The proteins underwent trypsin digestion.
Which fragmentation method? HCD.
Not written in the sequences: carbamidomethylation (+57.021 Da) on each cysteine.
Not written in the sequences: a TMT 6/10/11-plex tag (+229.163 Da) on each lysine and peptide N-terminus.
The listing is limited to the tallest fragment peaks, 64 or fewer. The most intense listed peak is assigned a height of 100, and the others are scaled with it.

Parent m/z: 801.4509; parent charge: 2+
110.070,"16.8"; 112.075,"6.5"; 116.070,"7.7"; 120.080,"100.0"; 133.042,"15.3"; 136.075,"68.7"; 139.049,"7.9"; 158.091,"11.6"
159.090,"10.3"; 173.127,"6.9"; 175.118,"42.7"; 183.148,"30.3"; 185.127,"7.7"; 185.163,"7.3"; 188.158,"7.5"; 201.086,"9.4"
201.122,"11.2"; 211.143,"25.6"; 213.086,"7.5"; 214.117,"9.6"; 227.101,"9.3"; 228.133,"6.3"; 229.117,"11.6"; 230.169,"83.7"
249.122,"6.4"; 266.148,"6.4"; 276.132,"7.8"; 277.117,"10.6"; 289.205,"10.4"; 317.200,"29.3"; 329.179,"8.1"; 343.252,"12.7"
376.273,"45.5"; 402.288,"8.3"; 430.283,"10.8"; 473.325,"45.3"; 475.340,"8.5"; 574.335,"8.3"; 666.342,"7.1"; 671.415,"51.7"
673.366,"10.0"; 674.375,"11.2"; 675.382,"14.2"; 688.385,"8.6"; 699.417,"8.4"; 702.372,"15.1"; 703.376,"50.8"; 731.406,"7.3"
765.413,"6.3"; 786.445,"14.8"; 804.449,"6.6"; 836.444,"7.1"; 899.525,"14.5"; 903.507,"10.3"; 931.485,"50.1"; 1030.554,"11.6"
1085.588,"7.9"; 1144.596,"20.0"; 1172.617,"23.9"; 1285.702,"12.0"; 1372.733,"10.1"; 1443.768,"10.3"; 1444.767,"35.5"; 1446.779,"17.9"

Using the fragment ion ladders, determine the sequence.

The precursor is at m/z 801.4509, its charge is 2+, and its neutral mass is 1600.887 Da.

The y series goes from the C-terminus, and its starting value is water plus a proton (19.018):
y1 175.118: +156.100 = R
y 671.415: +496.297 = an unassigned stretch
y 786.445: +115.030 = D
y 899.525: +113.080 = L/I
y 1085.588: +186.063 = a gap that may be W, or A + D, or E + G (this step gives no order)
y 1172.617: +87.029 = S
y 1285.702: +113.085 = L/I
Last y ion to whole peptide (MH+): 316.19 = S with the terminal +229.16

Reading the b ions from the N-terminus, with a proton (1.007) as the start:
b1 317.200: +316.193 = S with the terminal +229.16
b2 430.283: +113.083 = L/I
b4 574.335: +144.052 = a gap that may be G + S (this step gives no order)
b5 703.376: +129.041 = E
b7 931.485: +228.109 = a gap that may be D + L/I, or E + V, or M + P (this step gives no order)
b8 1030.554: +99.069 = V
b9 1144.596: +114.042 = N

Across the two ladders, b 574.335 to the complement of y 1085.588: 57.02 = G
Across the two ladders, b 1144.596 to the complement of y 175.118: 283.19 = an unassigned stretch

Result: SLSGELDVN<gap 283.19>R, incomplete where a mass is shown. Each L may be isoleucine.

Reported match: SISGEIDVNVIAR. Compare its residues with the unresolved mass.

283.19: VIA, 283.190 by calculation
The whole peptide comes to 1600.899 Da, against 1600.887 measured.

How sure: high, 99%
Ions assigned:
- 230.169: tag ion
- 671.415: y6
- 703.376: b5
- 931.485: b7
- 175.118: y1
- 317.200: b1
- 1172.617: y11
- 1144.596: b9
- 786.445: y7
- 899.525: y8
- 675.382: a5
- 1285.702: y12
- 1030.554: b8
- 158.091: y1-NH3
- 430.283: b2
- 289.205: a1
- 574.335: b4
- 402.288: a2
- 1085.588: y10